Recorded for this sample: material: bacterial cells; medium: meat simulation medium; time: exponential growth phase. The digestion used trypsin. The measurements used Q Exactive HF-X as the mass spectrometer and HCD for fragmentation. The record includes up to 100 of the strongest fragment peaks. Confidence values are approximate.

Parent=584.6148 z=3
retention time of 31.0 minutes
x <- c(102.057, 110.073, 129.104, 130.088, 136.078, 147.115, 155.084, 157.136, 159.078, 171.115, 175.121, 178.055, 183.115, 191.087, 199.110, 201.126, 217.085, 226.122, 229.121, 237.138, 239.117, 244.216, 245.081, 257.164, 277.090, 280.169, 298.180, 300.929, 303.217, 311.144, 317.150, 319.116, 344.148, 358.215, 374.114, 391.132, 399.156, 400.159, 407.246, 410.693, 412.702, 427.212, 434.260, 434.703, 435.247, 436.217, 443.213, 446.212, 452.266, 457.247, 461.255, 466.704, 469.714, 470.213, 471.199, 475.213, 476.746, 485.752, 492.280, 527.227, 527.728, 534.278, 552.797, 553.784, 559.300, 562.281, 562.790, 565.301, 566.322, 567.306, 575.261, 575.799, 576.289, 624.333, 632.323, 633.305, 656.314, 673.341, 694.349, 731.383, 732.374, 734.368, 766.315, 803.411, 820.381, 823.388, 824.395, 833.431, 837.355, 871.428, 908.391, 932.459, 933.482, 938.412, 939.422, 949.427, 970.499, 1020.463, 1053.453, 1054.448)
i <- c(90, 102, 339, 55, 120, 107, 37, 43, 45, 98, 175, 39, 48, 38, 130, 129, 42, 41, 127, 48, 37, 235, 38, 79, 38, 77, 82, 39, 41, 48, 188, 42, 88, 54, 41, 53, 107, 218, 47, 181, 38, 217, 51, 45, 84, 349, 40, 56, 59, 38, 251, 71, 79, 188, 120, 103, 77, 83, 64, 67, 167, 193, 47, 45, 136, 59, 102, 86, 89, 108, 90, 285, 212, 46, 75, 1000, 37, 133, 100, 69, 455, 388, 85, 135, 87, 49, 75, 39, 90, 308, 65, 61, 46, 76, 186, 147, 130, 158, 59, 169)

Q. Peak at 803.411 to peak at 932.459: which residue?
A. A difference of 129.048 is observed; it matches glutamate (E), residue mass 129.043.

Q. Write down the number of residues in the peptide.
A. The peptide is 16 residues long.

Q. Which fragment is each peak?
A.
175.121 → y1 +R
461.255 → y4 +GQT
576.289 → y5 +N[Deamidated]
633.305 → y6 +G
317.150 → y6++
732.374 → y7 +V
803.411 → y8 +A
932.459 → y9 +E
446.212 → b4
559.300 → b5 +I
673.341 → b6 +N
820.381 → b7 +M[Oxidation]
410.693 → b7++
949.427 → b8 +E
475.213 → b8++
1020.463 → b9 +A
656.314 → b6-NH3
466.704 → b8-NH3++
391.132 → internal NM[Oxidation]E
102.057 → imm(E)

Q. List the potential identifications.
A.
1. KGEMINM[Oxidation]EAVGN[Deamidated]GQTR (99%)